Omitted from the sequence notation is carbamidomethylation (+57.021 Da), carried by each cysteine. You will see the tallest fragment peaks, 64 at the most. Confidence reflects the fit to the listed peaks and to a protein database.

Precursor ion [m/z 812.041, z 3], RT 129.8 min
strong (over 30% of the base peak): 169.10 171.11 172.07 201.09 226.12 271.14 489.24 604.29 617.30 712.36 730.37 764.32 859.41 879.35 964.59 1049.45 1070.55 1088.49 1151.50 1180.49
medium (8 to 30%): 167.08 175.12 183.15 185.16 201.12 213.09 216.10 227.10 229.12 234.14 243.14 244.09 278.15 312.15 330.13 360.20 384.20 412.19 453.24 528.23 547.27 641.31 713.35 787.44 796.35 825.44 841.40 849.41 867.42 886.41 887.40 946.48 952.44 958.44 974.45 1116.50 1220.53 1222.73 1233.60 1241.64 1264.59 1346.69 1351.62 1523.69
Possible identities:
- ETVTDLEAINEMNDELQENAR (0.90)
Formula: C98H160N28O42S; Calculated monoisotopic mass: 2433.0966 Da; Matched intensity: 21%; Protein match: Dynactin subunit 1 (DCTN1, A0A671VQY2); Protein positions: 460-480; Measured neutral mass: 2433.101 Da
Annotated peaks: 175.12 [y1] | 360.20 [y3] | 489.24 [y4] | 617.30 [y5] | 730.37 [y6] | 974.45 [y8] | 1088.49 [y9] | 713.35 [y6-NH3] | 213.09 [b2-H2O] | 312.15 [b3-H2O] | 528.23 [b5-H2O] | 641.31 [b6-H2O] | 841.40 [b8-H2O]

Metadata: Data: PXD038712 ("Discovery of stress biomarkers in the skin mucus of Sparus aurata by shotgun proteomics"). Derived from Sparus aurata. Recorded for this sample: material: skin mucus; treatment: hypoxia. Proteins were proteolysed with trypsin. Instrument = Q Exactive.